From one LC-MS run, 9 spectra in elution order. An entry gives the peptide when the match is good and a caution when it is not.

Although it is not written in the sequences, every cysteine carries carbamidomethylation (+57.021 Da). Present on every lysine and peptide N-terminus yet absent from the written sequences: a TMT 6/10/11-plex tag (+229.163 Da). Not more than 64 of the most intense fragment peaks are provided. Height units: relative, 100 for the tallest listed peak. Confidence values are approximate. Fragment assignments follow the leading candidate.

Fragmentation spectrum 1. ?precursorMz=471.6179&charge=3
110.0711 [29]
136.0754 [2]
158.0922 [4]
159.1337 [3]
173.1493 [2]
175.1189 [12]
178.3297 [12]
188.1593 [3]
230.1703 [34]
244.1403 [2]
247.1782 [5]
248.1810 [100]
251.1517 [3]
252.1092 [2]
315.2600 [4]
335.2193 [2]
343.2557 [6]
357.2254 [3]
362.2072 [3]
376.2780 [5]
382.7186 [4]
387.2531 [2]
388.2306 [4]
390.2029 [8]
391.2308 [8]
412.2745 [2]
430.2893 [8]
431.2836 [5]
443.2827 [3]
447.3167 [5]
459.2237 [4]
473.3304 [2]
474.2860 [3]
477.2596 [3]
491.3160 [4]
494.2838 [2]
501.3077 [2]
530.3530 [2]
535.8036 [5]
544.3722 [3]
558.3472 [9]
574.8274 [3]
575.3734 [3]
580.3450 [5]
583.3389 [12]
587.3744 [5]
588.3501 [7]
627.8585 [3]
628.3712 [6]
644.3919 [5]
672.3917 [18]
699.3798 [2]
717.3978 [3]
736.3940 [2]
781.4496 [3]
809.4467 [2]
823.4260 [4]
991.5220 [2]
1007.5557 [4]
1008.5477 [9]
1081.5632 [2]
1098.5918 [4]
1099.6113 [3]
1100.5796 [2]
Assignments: no ion series assigned
What it could be: unidentified

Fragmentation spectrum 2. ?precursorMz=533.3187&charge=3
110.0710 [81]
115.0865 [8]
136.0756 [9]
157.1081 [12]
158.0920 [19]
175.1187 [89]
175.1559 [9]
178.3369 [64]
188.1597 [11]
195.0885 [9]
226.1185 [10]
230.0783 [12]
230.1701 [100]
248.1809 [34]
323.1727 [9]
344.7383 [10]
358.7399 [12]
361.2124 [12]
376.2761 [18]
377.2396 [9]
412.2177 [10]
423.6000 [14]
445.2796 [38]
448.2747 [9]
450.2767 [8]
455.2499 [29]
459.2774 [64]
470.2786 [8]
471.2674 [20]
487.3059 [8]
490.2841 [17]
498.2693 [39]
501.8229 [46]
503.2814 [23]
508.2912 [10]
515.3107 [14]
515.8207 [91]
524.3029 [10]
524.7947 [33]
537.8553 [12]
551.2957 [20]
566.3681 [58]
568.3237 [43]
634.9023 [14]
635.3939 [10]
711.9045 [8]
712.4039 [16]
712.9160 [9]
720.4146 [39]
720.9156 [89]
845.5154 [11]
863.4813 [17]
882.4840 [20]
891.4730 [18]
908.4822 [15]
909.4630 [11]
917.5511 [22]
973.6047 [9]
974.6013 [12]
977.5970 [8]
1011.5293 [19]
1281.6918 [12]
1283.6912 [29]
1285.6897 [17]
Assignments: 157.1081 (y1-H2O), 158.0920 (y1-NH3), 175.1187 (y1), 230.1701 (cleaved tag), 323.1727 (internal PPQ), 358.7399 (b2++), 450.2767 (b5-H2O++), 459.2774 (b5++), 471.2674 (y4), 515.8207 (b6++), 551.2957 (y5-NH3), 568.3237 (y5), 882.4840 (y9), 917.5511 (b5), 1011.5293 (y10)
What it could be:
1) KEGGSLPPQAR: firm

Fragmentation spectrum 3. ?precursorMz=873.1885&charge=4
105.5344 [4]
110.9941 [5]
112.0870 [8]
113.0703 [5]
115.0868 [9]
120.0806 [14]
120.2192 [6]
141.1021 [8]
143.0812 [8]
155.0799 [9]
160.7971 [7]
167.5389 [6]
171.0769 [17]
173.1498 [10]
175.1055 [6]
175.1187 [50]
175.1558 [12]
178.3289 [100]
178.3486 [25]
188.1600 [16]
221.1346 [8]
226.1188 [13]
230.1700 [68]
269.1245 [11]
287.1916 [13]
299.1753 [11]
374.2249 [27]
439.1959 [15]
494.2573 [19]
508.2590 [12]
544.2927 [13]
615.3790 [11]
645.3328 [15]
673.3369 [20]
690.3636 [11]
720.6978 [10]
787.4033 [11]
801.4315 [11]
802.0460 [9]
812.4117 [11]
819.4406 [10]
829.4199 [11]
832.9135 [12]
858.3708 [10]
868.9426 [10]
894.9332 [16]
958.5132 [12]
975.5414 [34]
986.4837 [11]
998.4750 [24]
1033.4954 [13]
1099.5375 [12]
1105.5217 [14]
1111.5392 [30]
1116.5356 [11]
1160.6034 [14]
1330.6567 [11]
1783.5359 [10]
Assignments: no ion series assigned
What it could be: none found

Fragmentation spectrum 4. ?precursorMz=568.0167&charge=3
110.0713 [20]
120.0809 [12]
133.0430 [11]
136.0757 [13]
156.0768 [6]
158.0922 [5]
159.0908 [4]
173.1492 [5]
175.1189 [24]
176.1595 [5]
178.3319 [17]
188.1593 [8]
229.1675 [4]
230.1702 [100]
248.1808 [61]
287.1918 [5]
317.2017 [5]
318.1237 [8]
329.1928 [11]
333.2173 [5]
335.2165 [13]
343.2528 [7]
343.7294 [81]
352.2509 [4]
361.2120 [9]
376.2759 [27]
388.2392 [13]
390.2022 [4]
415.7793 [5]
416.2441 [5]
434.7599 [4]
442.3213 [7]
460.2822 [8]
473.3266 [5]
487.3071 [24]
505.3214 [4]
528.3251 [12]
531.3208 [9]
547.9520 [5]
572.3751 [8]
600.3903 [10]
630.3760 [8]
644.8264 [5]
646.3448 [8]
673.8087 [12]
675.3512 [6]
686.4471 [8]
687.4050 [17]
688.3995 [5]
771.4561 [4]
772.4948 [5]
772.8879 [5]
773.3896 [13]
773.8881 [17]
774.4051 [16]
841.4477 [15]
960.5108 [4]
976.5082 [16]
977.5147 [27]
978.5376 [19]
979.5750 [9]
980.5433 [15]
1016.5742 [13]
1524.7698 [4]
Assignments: 230.1702 (cleaved tag), 317.2017 (b1), 335.2165 (y4-NH3++), 343.7294 (y4++), 376.2759 (y1), 388.2392 (b2), 487.3071 (b3), 572.3751 (y3-NH3), 600.3903 (b4), 686.4471 (y4), 1016.5742 (b8)
What it could be:
1) SAVITSLDPGRK: tentative

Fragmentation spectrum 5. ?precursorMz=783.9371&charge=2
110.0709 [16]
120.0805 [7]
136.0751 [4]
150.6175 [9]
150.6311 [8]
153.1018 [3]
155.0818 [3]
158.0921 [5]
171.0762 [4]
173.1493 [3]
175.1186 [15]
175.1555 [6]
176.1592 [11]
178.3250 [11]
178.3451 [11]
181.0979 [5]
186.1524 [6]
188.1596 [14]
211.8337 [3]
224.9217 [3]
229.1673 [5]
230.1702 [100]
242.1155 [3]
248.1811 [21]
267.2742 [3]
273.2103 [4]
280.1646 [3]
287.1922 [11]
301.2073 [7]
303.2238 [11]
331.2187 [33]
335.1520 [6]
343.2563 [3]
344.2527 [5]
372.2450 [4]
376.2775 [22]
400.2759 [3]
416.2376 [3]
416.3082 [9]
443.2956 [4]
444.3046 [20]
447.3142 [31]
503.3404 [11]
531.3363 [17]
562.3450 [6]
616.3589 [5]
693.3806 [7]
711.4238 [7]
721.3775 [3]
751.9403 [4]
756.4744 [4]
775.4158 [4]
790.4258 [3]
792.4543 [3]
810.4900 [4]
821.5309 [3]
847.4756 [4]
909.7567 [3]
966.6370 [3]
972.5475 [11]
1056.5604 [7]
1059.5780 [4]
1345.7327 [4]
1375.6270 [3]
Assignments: 230.1702 (cleaved tag), 303.2238 (a1), 331.2187 (b1), 376.2775 (y1), 416.3082 (a2), 444.3046 (b2), 447.3142 (y2), 503.3404 (a3), 531.3363 (b3), 562.3450 (y3), 693.3806 (y4), 711.4238 (b5-CH4SO), 751.9403 (precursor-CH4SO++), 775.4158 (b5), 792.4543 (y5), 810.4900 (b6-CH4SO), 972.5475 (y7-CH4SO), 1056.5604 (b8-CH4SO), 1059.5780 (y8-CH4SO)
What it could be:
1) TISPM[+15.9949]VMDAK: firm

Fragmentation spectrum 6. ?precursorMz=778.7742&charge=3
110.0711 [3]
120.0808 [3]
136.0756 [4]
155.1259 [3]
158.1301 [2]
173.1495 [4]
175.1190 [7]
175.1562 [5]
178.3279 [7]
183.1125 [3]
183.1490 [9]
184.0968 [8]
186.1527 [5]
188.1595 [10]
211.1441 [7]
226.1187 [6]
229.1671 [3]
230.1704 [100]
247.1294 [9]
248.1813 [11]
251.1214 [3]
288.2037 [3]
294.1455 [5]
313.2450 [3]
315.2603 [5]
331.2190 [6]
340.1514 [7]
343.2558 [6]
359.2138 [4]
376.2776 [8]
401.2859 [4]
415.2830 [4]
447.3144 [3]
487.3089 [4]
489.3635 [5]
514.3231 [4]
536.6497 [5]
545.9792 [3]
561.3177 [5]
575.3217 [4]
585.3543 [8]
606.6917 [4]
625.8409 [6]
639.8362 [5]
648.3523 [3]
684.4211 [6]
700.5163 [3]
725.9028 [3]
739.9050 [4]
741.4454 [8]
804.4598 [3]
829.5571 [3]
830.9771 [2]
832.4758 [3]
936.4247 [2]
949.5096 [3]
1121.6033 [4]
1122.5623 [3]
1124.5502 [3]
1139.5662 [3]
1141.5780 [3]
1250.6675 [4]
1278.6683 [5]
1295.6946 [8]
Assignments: 175.1190 (y1), 230.1704 (cleaved tag), 288.2037 (y2), 315.2603 (a1), 343.2558 (b1), 561.3177 (y7++), 625.8409 (y8++), 684.4211 (b4), 725.9028 (y10++), 1121.6033 (y7), 1250.6675 (y8)
What it could be:
1) INNLTVSLEMEKESLR: tentative

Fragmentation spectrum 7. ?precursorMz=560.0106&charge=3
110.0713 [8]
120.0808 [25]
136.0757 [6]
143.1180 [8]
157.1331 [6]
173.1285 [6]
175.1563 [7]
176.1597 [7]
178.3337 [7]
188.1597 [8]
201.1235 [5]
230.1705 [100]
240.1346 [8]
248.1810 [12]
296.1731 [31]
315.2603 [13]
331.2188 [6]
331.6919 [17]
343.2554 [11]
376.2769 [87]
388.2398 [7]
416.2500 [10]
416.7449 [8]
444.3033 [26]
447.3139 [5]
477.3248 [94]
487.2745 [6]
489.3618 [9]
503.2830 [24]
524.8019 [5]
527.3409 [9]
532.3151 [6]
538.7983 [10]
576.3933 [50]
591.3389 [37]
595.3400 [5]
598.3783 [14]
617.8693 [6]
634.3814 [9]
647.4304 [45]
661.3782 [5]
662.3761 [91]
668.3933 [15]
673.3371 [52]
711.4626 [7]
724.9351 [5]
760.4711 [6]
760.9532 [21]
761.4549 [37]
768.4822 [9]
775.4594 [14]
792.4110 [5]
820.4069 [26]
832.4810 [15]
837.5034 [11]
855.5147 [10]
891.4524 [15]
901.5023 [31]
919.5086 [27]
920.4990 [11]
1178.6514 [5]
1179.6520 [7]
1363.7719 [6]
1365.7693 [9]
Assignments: no ion series assigned
What it could be: no confident match
A peptide near this m/z would explain some peaks: TLM[+15.9949]ALGSLAVTK/3 at m/z 560.35, with 376.2769 (y1), 444.3033 (b2), 477.3248 (y2), 576.3933 (y3), 591.3389 (b3), 647.4304 (y4), 662.3761 (b4), 775.4594 (b5), 832.4810 (b6), 919.5086 (b7)

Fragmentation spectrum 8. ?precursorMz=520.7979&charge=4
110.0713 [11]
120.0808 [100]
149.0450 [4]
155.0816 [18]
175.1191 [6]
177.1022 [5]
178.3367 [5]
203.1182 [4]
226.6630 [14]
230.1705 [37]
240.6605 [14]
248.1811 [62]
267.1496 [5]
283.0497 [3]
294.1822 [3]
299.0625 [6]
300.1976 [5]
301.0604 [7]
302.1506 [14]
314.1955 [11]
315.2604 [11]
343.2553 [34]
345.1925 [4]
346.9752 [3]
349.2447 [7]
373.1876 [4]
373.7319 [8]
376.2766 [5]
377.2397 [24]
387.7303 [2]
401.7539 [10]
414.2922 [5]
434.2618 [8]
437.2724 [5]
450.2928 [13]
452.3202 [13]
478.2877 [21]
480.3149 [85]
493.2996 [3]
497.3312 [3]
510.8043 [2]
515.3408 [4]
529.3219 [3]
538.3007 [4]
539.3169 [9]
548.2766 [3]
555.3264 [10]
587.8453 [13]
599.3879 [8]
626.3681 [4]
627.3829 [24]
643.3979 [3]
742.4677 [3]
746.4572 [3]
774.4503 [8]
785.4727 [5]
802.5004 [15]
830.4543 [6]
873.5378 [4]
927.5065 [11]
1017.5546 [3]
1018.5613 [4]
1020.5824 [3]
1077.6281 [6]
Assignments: no ion series assigned
What it could be: unassigned

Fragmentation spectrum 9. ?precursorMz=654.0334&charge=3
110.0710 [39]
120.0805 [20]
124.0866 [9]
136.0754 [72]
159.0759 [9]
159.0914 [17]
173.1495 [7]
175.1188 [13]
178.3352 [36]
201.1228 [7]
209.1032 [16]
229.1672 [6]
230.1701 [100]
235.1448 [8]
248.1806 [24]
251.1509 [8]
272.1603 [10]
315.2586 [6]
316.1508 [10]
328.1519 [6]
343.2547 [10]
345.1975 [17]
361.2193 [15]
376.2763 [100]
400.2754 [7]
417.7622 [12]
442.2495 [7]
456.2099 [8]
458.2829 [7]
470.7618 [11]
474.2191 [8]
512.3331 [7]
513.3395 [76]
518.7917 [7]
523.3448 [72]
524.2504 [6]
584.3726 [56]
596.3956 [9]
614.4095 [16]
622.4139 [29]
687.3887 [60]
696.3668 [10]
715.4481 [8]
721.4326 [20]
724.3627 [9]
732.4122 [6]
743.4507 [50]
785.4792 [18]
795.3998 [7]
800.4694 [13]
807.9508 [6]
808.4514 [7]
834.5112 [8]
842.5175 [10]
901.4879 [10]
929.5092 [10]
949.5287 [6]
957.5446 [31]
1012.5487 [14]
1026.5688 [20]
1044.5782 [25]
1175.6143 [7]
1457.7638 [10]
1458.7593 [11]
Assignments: 120.0805 (imm(F)), 136.0754 (imm(Y)), 230.1701 (cleaved tag), 272.1603 (internal GLT), 315.2586 (a1), 343.2547 (b1), 376.2763 (y1), 400.2754 (b2), 523.3448 (y2), 596.3956 (b4-H2O), 614.4095 (b4), 622.4139 (y3), 724.3627 (y10++), 743.4507 (b5), 785.4792 (y4), 842.5175 (b6), 957.5446 (b7), 1026.5688 (b8-H2O), 1044.5782 (b8), 1175.6143 (b9)
What it could be:
1) LGLTEVDSMYVFK: firm

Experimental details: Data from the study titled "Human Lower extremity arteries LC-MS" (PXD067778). The biological material was derived from Homo sapiens. The study screens proteins in lower extremity arteries from patients with type 2 diabetes and from non-diabetic controls to find therapeutic targets for diabetic vascular complications. Three diabetic and three control artery samples, obtained at amputation, were labelled with a 6-plex TMT and measured together in repeated injections. The sample: material: lower extremity artery. Digestion was done with trypsin. Instrument = TripleTOF 5600; fragmentation = HCD.